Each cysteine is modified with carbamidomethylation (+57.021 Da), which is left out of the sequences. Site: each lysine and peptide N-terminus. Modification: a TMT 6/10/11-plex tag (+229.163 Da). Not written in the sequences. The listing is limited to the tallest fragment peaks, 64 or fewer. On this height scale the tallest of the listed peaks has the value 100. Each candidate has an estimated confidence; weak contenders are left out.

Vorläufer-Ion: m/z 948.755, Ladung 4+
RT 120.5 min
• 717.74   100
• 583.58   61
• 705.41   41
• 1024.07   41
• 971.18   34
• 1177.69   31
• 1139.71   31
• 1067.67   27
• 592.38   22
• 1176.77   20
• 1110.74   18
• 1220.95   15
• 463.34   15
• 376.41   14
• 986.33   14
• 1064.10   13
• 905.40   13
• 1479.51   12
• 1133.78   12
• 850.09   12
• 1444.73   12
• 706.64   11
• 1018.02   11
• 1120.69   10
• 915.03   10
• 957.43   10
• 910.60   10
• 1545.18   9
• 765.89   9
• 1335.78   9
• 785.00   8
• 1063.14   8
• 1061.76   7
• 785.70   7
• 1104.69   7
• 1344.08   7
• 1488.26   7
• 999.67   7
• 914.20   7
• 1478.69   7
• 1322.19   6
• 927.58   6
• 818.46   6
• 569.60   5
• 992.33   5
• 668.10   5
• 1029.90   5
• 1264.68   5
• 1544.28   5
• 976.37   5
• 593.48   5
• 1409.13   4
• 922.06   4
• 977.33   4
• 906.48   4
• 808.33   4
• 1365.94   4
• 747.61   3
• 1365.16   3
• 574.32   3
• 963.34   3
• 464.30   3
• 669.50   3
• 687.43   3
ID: TGQEYKPGNPPAEIGQN[Deamidated]ISSNSSASILESK [0.65] / TGQEYKPGNPPAEIGQNISSN[Deamidated]SSASILESK [0.15] / TGQEYKPGNPPAEIGQ[Deamidated]NISSNSSASILESK [0.10] / TGQEYKPGN[Deamidated]PPAEIGQNISSNSSASILESK [0.05]
Positional isomers that this scan does not fully resolve.
Taxon: Homo sapiens
Precursor neutral mass: 3790.991 Da
Identified fragments (best match):
• 717.74   100 [b9++]
• 583.58   61 [b6++]
• 705.41   41 [y4]
• 1024.07   41 [none]
• 971.18   34 [b14++]
• 1177.69   31 [b18++]
• 1139.71   31 [none]
• 1067.67   27 [none]
• 592.38   22 [y3]
• 1176.77   20 [none]
• 1110.74   18 [none]
• 1220.95   15 [b19++]
• 463.34   15 [y2]
• 376.41   14 [y1]
• 986.33   14 [none]
• 1064.10   13 [none]
• 905.40   13 [y6]
• 1479.51   12 [none]
• 1133.78   12 [y9-NH3]
• 850.09   12 [b12++]
• 1444.73   12 [b24++]
• 706.64   11 [none]
• 1018.02   11 [none]
• 1120.69   10 [none]
• 915.03   10 [none]
• 957.43   10 [none]
• 910.60   10 [none]
• 1545.18   9 [none]
• 765.89   9 [b10++]
• 1335.78   9 [none]
• 785.00   8 [none]
• 1063.14   8 [none]
• 1061.76   7 [none]
• 785.70   7 [none]
• 1104.69   7 [none]
• 1344.08   7 [none]
• 1488.26   7 [none]
• 999.67   7 [b15++]
• 914.20   7 [none]
• 1478.69   7 [none]
• 1322.19   6 [none]
• 927.58   6 [none]
• 818.46   6 [y5]
• 569.60   5 [none]
• 992.33   5 [none]
• 668.10   5 [none]
• 1029.90   5 [none]
• 1264.68   5 [none]
• 1544.28   5 [b26++]
• 976.37   5 [none]
• 593.48   5 [y3 13C]
• 1409.13   4 [none]
• 922.06   4 [none]
• 977.33   4 [none]
• 906.48   4 [y6 13C]
• 808.33   4 [b5]
• 1365.94   4 [none]
• 747.61   3 [none]
• 1365.16   3 [b22++]
• 574.32   3 [y3-H2O]
• 963.34   3 [none]
• 464.30   3 [y2 13C]
• 669.50   3 [none]
• 687.43   3 [y4-H2O]

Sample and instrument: The sample was prepared from Homo sapiens. Experimental condition: run type: fraction series; material: hiPSC-derived pancreatic endocrine cells and adult pancreatic islets (mixed in TMT pool); extract: basic pH reversed-phase peptide fraction. Proteins were cut into peptides with trypsin. For these measurements the instrument was Orbitrap Fusion and fragmentation was done by CID. MS2 resolution: low (0.5 m/z tolerance).